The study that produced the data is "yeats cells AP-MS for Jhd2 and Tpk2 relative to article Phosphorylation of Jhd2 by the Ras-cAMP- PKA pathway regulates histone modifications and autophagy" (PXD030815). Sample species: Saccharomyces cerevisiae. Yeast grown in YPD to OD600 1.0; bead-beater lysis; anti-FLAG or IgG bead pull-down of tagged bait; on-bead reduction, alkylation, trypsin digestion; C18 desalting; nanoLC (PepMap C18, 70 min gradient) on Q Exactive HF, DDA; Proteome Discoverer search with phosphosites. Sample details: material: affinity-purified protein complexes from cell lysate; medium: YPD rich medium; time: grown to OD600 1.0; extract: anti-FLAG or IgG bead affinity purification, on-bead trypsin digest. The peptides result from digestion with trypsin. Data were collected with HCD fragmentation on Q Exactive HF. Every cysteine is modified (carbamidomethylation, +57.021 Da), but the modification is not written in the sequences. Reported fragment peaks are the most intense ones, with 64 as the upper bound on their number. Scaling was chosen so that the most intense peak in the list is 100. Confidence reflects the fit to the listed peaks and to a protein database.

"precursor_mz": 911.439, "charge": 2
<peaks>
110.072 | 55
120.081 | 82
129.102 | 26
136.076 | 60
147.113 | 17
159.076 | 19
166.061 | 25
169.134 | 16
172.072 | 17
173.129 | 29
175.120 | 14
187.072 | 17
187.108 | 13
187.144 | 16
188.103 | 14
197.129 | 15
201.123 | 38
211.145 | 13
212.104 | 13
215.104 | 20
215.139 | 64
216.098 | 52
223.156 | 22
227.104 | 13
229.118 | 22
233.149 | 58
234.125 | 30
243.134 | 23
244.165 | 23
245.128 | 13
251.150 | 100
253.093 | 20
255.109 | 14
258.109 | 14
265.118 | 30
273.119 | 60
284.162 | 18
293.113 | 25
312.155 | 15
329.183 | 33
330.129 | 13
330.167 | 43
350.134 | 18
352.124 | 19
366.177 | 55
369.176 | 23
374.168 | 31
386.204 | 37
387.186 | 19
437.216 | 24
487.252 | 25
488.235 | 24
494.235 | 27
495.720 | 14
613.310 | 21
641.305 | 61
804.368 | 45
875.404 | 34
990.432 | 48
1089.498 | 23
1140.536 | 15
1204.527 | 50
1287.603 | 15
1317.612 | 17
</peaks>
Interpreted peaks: 233.149 is y2 | 251.150 is b2 | 366.177 is b3 | 437.216 is b4 | 494.235 is b5 | 641.305 is b6 | 804.368 is b7 | 875.404 is b8 | 990.432 is b9 | 495.720 is b9^2+ | 1089.498 is b10 | 1204.527 is b11 | 1317.612 is b12 | 215.139 is y2-18 | 329.183 is y3-18 | 330.167 is y3-17 | 386.204 is y4-18 | 387.186 is y4-17 | 487.252 is y5-18 | 488.235 is y5-17 | 223.156 is a2 | 613.310 is a6 | 159.076 is int TG | 172.072 is int GN | 187.072 is int DA | 187.108 is int DV-28 | 188.103 is int NT-28 | 201.123 is int DL-28 | 215.104 is int DV | 216.098 is int NT | 229.118 is int DL | 253.093 is int HD | 255.109 is int TGN-18 | 273.119 is int TGN | 330.129 is int DVD | 350.134 is int YAD | 374.168 is int TGNT | 110.072 is immonium H | 120.081 is immonium F | 136.076 is immonium Y
ID: LHDAGFYADVDLTGNTL - confident, 99%
Molecular formula: C81H120N20O28
Calculated monoisotopic mass: 1820.8581 Da
Explained intensity: 75%
Backbone bonds with an ion: 12 of 16
Observed mass: 1820.863 Da
Specificity: one end was not made by the enzyme
Order taken from the database: L1-H2, T13-N15, T16-L17